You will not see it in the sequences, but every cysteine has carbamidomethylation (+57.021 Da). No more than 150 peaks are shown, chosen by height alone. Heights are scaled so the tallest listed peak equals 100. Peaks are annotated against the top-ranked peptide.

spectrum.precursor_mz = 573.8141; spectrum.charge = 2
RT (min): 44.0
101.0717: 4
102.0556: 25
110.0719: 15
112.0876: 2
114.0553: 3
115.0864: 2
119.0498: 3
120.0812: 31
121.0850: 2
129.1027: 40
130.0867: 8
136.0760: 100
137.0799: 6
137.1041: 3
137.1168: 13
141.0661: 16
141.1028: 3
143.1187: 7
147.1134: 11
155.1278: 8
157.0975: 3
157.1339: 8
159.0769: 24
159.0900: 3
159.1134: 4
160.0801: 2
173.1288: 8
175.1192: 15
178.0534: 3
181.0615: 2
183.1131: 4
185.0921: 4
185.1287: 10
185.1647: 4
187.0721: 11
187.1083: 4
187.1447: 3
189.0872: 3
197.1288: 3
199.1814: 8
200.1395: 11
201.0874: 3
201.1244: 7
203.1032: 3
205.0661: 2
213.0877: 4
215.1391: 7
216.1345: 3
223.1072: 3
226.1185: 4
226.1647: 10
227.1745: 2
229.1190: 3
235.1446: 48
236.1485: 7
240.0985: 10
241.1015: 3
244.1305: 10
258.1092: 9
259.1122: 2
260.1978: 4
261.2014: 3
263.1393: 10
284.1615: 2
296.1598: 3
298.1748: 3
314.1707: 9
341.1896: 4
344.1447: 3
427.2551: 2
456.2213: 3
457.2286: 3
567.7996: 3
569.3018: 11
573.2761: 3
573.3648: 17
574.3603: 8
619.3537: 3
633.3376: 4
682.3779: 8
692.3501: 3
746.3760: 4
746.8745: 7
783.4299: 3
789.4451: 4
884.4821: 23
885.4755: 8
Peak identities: 136.08 (immonium Y), 137.08 (immonium Y isotope), 137.12 (y1-H2O), 155.13 (y1), 226.16 (y2), 235.14 (a2), 236.15 (a2 isotope), 263.14 (b2), 341.19 (y3), 344.14 (int. LDD), 456.22 (y4), 457.23 (int. ILDD), 569.30 (y5), 682.38 (y6), 783.43 (y7), 884.48 (y8)
Proposed peptide: YVTTILDDAK(+8)
Chance of being right: 95%
Modified residues: a heavy SILAC label on K10
Chemical formula: C45[13C]6H83N9[15N]2O18
Backbone bonds with an ion: 8 of 9
Order not fixed by the main ion series: Y1-V2

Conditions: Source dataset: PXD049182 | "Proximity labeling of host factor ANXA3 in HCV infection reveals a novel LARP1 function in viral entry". Proteins were digested with trypsin. Peptides were fragmented with HCD and the spectra were recorded on Q Exactive.